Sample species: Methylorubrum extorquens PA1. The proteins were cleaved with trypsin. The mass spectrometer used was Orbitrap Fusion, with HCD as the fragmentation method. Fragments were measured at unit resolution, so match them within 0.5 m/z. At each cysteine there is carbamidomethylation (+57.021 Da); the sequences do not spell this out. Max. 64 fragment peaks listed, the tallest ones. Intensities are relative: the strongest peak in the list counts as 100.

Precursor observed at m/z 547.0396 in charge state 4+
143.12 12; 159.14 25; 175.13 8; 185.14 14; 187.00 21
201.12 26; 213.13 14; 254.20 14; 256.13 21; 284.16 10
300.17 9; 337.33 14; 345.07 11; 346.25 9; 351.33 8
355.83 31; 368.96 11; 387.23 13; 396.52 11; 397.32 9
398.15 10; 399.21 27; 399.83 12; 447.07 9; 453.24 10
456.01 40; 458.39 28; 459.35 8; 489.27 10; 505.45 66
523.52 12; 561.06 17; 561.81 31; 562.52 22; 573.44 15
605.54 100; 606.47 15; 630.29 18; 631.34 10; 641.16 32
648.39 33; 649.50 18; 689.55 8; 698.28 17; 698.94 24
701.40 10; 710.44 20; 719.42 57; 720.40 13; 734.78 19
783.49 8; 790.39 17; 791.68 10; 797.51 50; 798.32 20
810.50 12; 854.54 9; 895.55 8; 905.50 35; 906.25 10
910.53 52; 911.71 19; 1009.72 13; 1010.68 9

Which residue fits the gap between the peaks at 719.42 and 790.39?
It works out to 70.97, which fits alanine (A) (residue mass 71.04).

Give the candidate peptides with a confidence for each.
1. ADRFASAADASLVLSHDGIIR (confident, 99%)

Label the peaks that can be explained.
y1 175.13; y4 458.39; y5 573.44; y6 710.44; y6++ 355.83; y7 797.51; y8 910.53; y8++ 456.01; y9 1009.72; y9++ 505.45; y10++ 561.81; y11++ 605.54; y12++ 641.16; b6 648.39; b7 719.42; b8 790.39; b9 905.50; b9++ 453.24; b7-H2O 701.40; a2 159.14; y4 isotope 459.35; b6 isotope 649.50; b7 isotope 720.40; y7 isotope 798.32; y8 isotope 911.71; y9 isotope 1010.68

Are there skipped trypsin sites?
Uncut after R3; total 1.

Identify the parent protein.
Helicase (KEC54_25305, A0AAX3WGI2), residues 549 to 569 (not unique: other genes encoding it, 1).